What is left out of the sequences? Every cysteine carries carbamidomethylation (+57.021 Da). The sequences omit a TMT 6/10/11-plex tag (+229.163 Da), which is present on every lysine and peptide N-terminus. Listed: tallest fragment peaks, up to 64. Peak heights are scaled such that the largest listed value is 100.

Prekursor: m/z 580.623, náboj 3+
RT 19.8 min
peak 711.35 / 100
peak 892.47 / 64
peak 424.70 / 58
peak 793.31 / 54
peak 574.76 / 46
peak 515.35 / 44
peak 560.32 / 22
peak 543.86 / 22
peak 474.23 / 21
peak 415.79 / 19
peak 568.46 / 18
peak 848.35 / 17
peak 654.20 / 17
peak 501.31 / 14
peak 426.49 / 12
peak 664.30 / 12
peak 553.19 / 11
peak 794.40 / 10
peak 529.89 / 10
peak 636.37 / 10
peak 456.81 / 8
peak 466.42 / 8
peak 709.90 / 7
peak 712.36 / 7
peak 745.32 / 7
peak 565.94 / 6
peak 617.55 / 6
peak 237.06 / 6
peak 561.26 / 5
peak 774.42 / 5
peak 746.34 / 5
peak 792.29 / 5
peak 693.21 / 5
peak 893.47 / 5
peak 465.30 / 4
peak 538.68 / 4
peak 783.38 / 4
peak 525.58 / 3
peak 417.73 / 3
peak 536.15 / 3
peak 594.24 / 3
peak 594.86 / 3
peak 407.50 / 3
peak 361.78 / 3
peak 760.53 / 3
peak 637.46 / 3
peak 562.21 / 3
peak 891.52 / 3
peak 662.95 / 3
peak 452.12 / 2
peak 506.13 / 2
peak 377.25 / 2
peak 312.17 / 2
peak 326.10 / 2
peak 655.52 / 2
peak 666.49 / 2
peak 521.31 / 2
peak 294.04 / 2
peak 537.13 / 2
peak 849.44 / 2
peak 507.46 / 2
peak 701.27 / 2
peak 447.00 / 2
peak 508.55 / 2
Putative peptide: FTGEEVHGTSGSFR
P(correct): 0.99
Mods: only the fixed ones; Elemental formula: C73[13C]4H115N20[15N]O25; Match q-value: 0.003
Fragment matches:
b1: 377.25
y8-H2O 2+ or y12-H2O 3+: 415.79
y8 2+: 424.70
y9 2+: 474.23
b7 2+: 515.35
y10-H2O 2+: 529.89
y5-NH3: 536.15
y10 2+: 538.68
b8 2+: 543.86
y5: 553.19
p-H2O 3+: 574.76
a4 or y6-H2O: 636.37
y6: 654.20
b4: 664.30
b12 2+: 709.90
y7: 711.35
y7 M+1: 712.36
b13 2+: 783.38
b5: 793.31
b5 M+1: 794.40
y8: 848.35
y8 M+1: 849.44
b6: 892.47
b6 M+1: 893.47

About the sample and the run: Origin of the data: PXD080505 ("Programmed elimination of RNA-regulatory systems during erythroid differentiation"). The study's record names Homo sapiens and Mus musculus. Sample details: material: sorted blood reticulocytes; method: TMT multiplexed, SPS-MS3 with FAIMS; fraction: BPRP fraction 01. The protease here was trypsin. Fragmented using CID. The fragment scans are low resolution (about ±0.5 m/z).